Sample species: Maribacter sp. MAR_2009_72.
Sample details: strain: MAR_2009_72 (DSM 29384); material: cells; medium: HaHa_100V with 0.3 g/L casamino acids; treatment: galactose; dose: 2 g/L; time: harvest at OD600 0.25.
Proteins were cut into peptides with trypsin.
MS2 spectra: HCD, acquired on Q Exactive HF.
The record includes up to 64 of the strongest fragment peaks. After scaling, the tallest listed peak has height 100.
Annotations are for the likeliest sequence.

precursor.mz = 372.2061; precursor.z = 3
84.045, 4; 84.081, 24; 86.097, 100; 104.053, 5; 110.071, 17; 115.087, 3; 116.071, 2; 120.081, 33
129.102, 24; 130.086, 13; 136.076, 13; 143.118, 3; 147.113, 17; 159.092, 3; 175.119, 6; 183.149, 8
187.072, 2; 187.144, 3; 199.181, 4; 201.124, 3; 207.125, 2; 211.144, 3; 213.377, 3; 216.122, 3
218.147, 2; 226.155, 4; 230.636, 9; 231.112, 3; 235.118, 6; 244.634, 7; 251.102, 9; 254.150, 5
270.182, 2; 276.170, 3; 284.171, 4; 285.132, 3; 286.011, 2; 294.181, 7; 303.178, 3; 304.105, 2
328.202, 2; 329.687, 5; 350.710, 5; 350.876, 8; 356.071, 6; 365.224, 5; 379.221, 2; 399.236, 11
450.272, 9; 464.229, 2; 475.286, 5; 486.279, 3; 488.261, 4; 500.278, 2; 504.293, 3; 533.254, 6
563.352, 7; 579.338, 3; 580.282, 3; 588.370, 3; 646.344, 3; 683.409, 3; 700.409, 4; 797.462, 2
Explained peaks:
147.11	y1
294.18	y2
450.27	y4
563.35	y5
700.41	y6
350.71	y6++
797.46	y7
399.24	y7++
129.10	y1-H2O
130.09	y1-NH3
276.17	y2-H2O
254.15	b3-CH4SO
488.26	b5-CH4SO
350.88	precursor-CH4SO+++
183.15	internal IP-CO
207.13	internal PH-CO
211.14	internal IP
235.12	internal PH
270.18	internal IGV
504.29	internal PHIGV
84.08	immonium K-NH3
86.10	immonium L/I
104.05	immonium M
110.07	immonium H
120.08	immonium F
First choice: M[+15.9949]GIPHIGVFK
Probability correct: 99%
Could also be: -
Formula: C52H83N13O12S
Theoretical neutral mass: 1113.6005 Da
Backbone bonds with an ion: 6 of 9
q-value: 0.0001
Measured neutral mass: 1113.596 Da
Order not fixed by the main ion series: M1-I3, G7-V8